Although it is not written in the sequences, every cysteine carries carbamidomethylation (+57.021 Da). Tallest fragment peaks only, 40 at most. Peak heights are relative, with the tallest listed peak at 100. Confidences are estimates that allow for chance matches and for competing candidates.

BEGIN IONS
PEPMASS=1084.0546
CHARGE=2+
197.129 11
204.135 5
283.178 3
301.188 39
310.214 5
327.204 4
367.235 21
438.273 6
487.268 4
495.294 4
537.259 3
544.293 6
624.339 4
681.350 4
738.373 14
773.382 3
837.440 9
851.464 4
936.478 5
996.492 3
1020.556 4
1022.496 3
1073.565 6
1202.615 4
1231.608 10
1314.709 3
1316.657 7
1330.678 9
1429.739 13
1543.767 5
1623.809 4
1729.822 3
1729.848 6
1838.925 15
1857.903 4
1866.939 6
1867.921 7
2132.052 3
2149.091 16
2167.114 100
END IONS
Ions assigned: 197.129 b2, 204.135 y2, 283.178 y3-H2O, 301.188 y3, 310.214 b3, 367.235 b4, 438.273 b5, 487.268 y4, 495.294 b6, 544.293 y5, 624.339 b7, 681.350 y6, 738.373 b8, 837.440 y8, 851.464 b9, 1073.565 y10, 1202.615 y11, 1231.608 b12, 1316.657 y12, 1330.678 b13, 1429.739 b14, 1543.767 y14, 1729.848 y16, 1838.925 a18, 1857.903 y18, 1866.939 b18, 2167.114 precursor
Call: (+26)-LGLGAGENLNEHVVGHGWPGK
Certainty: very likely
PTMs: an acetaldehyde adduct on the N-terminus
Monoisotopic mass: 2166.0970 Da
Bonds covered: 18 of 20
From protein: F420-dependent glucose-6-phosphate dehydrogenase (fgd2, A0ABY3YS27)
Residues: 101-121
Taxon: Streptomyces rimosus
Observed mass: 2166.095 Da
Order taken from the database: L1-G2, G20-K21

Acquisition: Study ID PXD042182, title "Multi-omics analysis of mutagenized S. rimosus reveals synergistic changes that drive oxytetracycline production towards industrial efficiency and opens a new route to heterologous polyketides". The sample comes from Streptomyces rimosus subsp. rimosus. The digesting enzyme was trypsin. Instrument | Q Exactive HF. The software merged each recognised isotope cluster into one peak at charge 1.